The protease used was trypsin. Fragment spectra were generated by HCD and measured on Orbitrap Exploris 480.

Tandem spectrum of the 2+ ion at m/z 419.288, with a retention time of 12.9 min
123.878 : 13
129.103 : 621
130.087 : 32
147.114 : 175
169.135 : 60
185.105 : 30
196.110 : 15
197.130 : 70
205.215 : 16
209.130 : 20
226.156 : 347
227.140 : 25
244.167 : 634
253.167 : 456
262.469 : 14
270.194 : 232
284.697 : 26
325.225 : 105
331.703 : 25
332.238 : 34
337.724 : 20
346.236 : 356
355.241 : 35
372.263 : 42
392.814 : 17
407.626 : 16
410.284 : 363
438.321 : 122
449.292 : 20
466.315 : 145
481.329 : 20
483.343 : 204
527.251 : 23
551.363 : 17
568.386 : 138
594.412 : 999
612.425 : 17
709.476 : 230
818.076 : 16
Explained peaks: -
Top candidate: none found
Observed mass: 836.561 Da